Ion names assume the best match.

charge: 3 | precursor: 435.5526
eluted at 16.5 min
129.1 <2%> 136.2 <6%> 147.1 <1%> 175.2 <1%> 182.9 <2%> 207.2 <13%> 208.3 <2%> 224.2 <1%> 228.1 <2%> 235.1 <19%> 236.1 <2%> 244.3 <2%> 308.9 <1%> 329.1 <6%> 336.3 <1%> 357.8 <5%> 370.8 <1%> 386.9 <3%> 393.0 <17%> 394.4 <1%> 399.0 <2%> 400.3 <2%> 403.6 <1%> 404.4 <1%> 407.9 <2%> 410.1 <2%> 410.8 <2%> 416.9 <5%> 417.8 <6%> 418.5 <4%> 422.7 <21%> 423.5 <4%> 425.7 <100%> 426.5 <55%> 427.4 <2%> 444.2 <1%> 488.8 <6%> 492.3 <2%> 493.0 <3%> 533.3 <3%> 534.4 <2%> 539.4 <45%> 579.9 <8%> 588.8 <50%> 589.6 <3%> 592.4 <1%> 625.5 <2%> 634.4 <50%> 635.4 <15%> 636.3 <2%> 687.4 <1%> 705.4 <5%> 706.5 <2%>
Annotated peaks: 488.8 is y(8)++, 539.4 is y(9)++, 588.8 is y(10)++, 393.0 is y(10)+++, 329.1 is b(4), 579.9 is y(10)-H2O++, 422.7 is y(7)-NH3++ or y(7)-H2O++
First choice: GAVTDDSLKNER [secure]
PTMs: none
Chemical formula: C52H89N17O22
Precursor error: -0.6 ppm
Share of listed intensity explained: 31%
Cleavages seen: 3 of 11
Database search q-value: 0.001
Neutral mass: 1303.636 Da

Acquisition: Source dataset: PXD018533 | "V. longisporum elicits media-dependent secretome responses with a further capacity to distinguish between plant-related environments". Organism of origin: Verticillium longisporum. Proteolysis: trypsin. Data were collected with CID fragmentation on LTQ Orbitrap Velos. Low-resolution MS/MS; allow 0.5 m/z on fragment masses.